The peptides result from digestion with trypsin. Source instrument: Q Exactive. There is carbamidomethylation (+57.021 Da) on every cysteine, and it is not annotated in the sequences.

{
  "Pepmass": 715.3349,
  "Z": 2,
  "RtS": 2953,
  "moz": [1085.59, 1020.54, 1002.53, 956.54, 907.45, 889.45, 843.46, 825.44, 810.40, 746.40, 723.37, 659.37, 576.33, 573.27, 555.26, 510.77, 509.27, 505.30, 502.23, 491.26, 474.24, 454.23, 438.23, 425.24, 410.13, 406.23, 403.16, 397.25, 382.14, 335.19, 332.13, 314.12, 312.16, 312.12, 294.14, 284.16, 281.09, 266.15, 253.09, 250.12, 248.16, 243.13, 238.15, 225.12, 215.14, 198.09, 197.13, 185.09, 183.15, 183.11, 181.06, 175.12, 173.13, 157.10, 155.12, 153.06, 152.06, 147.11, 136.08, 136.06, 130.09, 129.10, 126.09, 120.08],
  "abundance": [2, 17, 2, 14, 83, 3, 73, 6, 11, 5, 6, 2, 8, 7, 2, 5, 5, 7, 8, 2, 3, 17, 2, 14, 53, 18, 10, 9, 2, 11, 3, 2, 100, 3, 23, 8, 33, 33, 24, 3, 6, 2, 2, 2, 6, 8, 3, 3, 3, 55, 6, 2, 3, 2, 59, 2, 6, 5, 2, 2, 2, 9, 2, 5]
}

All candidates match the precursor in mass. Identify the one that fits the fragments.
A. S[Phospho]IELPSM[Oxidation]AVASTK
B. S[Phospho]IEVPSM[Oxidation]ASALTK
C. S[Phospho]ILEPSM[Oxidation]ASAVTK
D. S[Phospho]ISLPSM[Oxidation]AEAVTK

Best fit: A

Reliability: 0.99
Ions assigned: 129.10 y1-H2O, 130.09 y1-NH3, 147.11 y1, 157.10 internal PS-CO, 183.11 b2-H3PO4, 185.09 internal PS, 215.14 internal IE-CO, 225.12 internal IE-H2O, 243.13 internal IE, 248.16 y2, 253.09 a2, 281.09 b2, 312.16 b3-H3PO4, 314.12 internal PSM[Oxidation]-H2O, 332.13 internal PSM[Oxidation], 335.19 y3, 382.14 a3, 403.16 internal PSM[Oxidation]A, 406.23 y4, 410.13 b3, 425.24 b4-H3PO4, 454.23 y9²⁺, 502.23 internal PSM[Oxidation]AV, 505.30 y5, 510.77 y10²⁺, 573.27 internal PSM[Oxidation]AVA, 576.33 y6, 659.37 y7-CH4SO, 723.37 y7, 746.40 y8-CH4SO, 810.40 y8, 843.46 y9-CH4SO, 889.45 y9-H2O, 907.45 y9, 956.54 y10-CH4SO, 1002.53 y10-H2O, 1020.54 y10